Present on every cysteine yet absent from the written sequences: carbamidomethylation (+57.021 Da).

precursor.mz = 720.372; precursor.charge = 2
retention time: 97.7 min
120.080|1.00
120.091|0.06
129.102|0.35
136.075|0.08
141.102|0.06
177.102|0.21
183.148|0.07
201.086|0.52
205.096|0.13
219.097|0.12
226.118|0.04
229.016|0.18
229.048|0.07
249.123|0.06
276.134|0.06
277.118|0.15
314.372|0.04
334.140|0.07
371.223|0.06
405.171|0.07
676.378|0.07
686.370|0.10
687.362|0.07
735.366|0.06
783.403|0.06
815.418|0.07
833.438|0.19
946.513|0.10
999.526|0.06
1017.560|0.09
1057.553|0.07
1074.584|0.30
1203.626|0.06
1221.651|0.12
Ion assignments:
- 219.097: y(2) +EA
- 686.370: b(6)
- 833.438: b(7) +F
- 1017.560: b(9) +LA
- 1074.584: b(10) +G
- 1221.651: b(11) +F
- 201.086: y(2)-18
- 1057.553: b(10)-17
- 177.102: GF-28 internal
- 205.096: GF internal
- 249.123: FE-28 internal
- 276.134: AGF internal
- 277.118: FE internal
- 334.140: GFE internal
- 120.080: imm. F
Call: KEIVTN(+0.98)FLAGFEA
Chance of being right: 0.95
PTMs: deamidation on N6
Matched intensity: 66%
Bond coverage: 5 of 12
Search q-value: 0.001
Precursor neutral mass: 1438.729 Da
Residues whose order the peaks leave open: K1-N6, L8-A9, E12-A13

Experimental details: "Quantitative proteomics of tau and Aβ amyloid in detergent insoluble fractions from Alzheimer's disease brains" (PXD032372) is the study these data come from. Source organism: Homo sapiens. Sample details: material: frontal cortex; clinical group: Alzheimer's disease. Peptides were generated by digestion with Lys-N. Acquisition: HCD on Orbitrap Eclipse.